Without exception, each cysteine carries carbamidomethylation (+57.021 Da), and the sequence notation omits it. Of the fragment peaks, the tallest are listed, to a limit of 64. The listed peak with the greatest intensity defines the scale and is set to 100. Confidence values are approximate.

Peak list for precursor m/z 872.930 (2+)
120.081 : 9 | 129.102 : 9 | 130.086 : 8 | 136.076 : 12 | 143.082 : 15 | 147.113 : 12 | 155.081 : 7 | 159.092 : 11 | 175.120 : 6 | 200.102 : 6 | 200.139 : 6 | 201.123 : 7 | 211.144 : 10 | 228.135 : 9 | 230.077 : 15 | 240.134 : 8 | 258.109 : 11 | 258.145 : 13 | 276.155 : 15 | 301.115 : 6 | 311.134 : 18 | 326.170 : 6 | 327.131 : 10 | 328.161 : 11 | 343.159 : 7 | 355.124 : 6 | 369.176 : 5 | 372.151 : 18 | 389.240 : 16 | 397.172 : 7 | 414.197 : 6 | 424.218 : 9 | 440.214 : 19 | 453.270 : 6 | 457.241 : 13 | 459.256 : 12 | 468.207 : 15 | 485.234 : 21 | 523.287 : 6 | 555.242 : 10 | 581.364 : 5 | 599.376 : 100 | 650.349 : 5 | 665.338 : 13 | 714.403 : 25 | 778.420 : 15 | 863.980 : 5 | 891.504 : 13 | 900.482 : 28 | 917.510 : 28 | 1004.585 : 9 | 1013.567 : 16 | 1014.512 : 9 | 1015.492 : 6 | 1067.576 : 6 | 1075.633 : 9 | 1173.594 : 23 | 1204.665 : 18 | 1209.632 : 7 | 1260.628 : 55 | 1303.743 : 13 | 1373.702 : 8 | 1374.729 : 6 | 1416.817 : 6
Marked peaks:
m/z 599.38: y5
m/z 1260.63: y10
m/z 900.48: y7
m/z 714.40: y6
m/z 1173.59: y9
m/z 485.23: b5
m/z 372.15: b4
m/z 1013.57: y8
m/z 389.24: y3
m/z 276.16: y2
m/z 230.08: int DN
m/z 468.21: b5-17
m/z 143.08: b2
m/z 457.24: a5
m/z 258.15: y2-18
m/z 147.11: y1
m/z 159.09: imm W
m/z 258.11: b3
m/z 211.14: int PL
m/z 555.24: b6-17
m/z 129.10: y1-18
m/z 228.14: int NL
m/z 130.09: y1-17
m/z 1373.70: y11
m/z 201.12: int LS
m/z 343.16: int DNL
m/z 301.12: int ADN
m/z 355.12: b4-17
m/z 326.17: int DPL
m/z 200.14: int NL-28
m/z 453.27: int PLLE
m/z 414.20: int ADNL
m/z 581.36: y5-18
ID: AADNLSCLWDPLLEK
Probability: 99%
PTMs: only the fixed ones
Chemical formula: C77H121N19O25S
Monoisotopic mass: 1743.8502 Da
Matched intensity: 63%
Cleavages seen: 12 of 14
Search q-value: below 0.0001
Organism: Nematostella vectensis
Order not shown by the fragments: P11-L12

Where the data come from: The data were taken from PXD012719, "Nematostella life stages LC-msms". In terms of species, the sample is from Nematostella vectensis. The digest was prepared with trypsin. The instrument in this experiment was Q Exactive; ions were fragmented by HCD.